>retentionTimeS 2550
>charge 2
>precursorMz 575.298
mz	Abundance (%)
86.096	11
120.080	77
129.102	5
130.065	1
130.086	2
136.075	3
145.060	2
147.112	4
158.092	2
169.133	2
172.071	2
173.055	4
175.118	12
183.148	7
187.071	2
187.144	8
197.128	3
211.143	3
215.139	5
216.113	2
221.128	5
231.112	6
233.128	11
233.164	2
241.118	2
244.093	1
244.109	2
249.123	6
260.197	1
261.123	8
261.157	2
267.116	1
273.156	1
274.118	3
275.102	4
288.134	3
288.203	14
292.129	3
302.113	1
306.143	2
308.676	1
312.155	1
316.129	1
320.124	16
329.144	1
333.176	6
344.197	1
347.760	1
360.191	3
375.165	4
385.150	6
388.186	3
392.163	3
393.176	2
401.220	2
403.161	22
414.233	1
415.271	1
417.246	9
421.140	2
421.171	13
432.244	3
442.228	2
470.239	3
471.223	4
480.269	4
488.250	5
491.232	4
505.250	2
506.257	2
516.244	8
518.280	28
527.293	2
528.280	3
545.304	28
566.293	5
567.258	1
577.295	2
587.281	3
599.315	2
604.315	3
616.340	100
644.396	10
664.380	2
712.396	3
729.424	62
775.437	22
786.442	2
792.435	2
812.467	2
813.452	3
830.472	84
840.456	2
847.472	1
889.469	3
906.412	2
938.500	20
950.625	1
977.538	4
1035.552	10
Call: DGFTLAQEIR
Estimated probability: 99%
Modified residues: none; Monoisotopic mass: 1148.5826 Da; Intensity explained: 69%; Backbone bonds with an ion: 8 of 9; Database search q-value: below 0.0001; Residues the ladder does not order: D1-G2
Interpreted peaks:
616.34 y5
830.47 y7
120.08 F immonium
729.42 y6
545.30 y4
403.16 b4-H2O
320.12 b3
288.20 y2
421.17 b4
175.12 y1
86.10 L/I immonium
417.25 y3
516.24 b5-H2O
187.14 TL-CO internal
249.12 FT internal
231.11 FT-H2O internal
221.13 FT-CO internal
566.29 precursor-H2O++
215.14 TL internal
977.54 y8
480.27 y8-H2O++
173.06 b2
197.13 TL-H2O internal
292.13 a3
528.28 y4-NH3
813.45 y7-NH3
587.28 b6-H2O
712.40 y6-NH3
288.13 GFT-H2O internal
306.14 GFT internal
599.32 y5-NH3
145.06 a2
158.09 y1-NH3
393.18 a4
812.47 y7-H2O
527.29 y4-H2O
442.23 LAQE internal
329.14 AQE internal
302.11 b3-H2O
308.68 y5++
414.23 TLAQ internal
Likely also present: IPYMVIVGEK [z=2] - y1 147.11, b2 211.14, y3 333.18, y4 432.24, b4 505.25, b5 604.32, y6 644.40, y7 775.44, y8 938.50, y9 1035.55

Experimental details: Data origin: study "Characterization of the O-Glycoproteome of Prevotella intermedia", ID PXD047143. Organism: Prevotella intermedia ATCC 25611 = DSM 20706. Conditions of this sample: strain: ATCC 25611. Peptides were produced with trypsin as the protease. The measurements were made on Orbitrap Fusion Lumos.